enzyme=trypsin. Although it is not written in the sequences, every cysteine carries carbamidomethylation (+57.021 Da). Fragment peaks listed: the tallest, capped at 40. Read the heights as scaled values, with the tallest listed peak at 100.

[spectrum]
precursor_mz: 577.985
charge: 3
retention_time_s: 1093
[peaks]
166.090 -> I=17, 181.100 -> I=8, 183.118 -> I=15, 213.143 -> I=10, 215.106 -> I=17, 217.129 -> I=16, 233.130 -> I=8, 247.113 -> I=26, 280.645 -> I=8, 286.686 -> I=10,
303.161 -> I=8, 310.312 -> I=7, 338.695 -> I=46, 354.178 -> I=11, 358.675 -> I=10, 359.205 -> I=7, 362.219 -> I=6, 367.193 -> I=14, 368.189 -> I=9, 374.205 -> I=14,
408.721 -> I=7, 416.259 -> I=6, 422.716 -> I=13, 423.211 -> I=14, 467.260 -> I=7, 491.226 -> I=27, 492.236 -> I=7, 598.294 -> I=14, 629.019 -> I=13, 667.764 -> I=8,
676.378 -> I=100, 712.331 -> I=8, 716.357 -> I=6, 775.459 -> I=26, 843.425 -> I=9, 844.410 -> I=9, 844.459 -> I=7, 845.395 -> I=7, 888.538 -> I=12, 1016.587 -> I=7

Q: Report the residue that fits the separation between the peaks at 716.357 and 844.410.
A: Observed difference: 128.053. Matching residue: glutamine (Q). Residue mass: 128.059.

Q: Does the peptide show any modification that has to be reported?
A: Reportable modification: yes; oxidation on M2.

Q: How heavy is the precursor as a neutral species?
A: From (m/z − 1.00728) × 3 we get 1730.933 Da.

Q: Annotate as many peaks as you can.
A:
416.259 y3
676.378 y5
338.695 y5++
775.459 y6
888.538 y7
1016.587 y8
247.113 b2
491.226 b4
716.357 b6
844.410 b7
354.178 PQQ internal

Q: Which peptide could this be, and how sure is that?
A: VM(ox)PFPQQIVPYLQR, very strong

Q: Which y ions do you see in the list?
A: y3, y5, y6, y7 and y8.

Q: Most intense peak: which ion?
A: m/z 676.378 represents y5, namely the last 5 residues (PYLQR), charge 1+.

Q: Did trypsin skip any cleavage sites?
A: No missed cleavages.